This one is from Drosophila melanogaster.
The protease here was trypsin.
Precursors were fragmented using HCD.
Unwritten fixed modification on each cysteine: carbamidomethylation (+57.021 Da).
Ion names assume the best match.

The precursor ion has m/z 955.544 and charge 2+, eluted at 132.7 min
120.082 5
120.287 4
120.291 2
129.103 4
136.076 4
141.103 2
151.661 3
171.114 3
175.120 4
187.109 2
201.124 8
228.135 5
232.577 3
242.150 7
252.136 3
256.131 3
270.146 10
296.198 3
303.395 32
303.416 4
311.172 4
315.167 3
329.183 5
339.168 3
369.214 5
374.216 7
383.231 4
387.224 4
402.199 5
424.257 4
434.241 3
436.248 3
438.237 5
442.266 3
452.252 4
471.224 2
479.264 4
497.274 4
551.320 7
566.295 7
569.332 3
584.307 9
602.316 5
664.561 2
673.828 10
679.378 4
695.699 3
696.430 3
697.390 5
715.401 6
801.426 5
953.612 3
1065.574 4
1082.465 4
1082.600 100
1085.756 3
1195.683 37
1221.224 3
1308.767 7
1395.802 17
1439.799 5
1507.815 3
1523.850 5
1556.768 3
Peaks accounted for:
* 175.120 = y1
* 374.216 = y3
* 801.426 = y7
* 1082.600 = y10
* 1195.683 = y11
* 1308.767 = y12
* 1395.802 = y13
* 1523.850 = y14
* 201.124 = b2
* 387.224 = b4
* 602.316 = b6
* 715.401 = b7
* 1065.574 = y10-NH3
* 270.146 = b3-H2O
* 369.214 = b4-H2O
* 497.274 = b5-H2O
* 584.307 = b6-H2O
* 697.390 = b7-H2O
* 187.109 = internal SV
* 228.135 = internal VQ
* 311.172 = internal QSI-H2O
* 315.167 = internal SVQ
* 329.183 = internal QSI
* 402.199 = internal SSVQ
* 442.266 = internal QSII
Proposed peptide: ISSVQSIIPALELANAQR (0.99)
Mods: none | Explained intensity: 60% | Protein: Heat shock protein 60A (Hsp60A, O02649) | Residues: 247-264